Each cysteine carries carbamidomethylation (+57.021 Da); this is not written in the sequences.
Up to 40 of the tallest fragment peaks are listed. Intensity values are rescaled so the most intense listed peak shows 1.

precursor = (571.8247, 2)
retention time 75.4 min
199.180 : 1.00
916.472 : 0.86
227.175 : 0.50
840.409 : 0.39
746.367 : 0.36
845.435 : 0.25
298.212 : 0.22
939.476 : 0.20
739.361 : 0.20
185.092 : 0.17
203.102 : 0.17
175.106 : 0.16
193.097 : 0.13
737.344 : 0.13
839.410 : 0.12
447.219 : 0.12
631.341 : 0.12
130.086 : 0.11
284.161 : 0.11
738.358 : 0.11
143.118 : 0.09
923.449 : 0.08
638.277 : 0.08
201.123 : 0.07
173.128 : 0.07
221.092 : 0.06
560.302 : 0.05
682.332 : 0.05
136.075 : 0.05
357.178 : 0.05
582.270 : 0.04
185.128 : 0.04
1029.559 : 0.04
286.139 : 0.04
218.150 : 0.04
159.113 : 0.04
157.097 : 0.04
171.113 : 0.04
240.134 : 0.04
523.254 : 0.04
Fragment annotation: {"y1-NH3": 130.086, "internal AV-CO": 143.118, "internal AV": 171.113, "internal IA": 185.128, "a2": 199.180, "y2-NH3": 201.123, "y2": 218.150, "b2": 227.175, "internal AVD": 286.139, "b3": 298.212, "internal AVDA": 357.178, "y4": 447.219, "y5": 560.302, "y6": 631.341, "y7": 746.367, "y8": 845.435, "y9": 916.472, "y10": 1029.559}
Rank 1: LIAVDAINDAK
Match confidence: high, 99%
Not ruled out: -
Modified residues: none; Chemical formula: C50H87N13O17; Calculated mass: 1141.6343 Da; Mass error: +0.5 ppm; Matched intensity: 62%; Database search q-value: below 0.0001; Measured neutral mass: 1141.635 Da

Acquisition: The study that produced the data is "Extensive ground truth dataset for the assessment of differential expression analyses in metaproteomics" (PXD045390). Proteins were subjected to digestion with trypsin. The peptide ions were fragmented by HCD; the mass spectrometer was Orbitrap Exploris 480.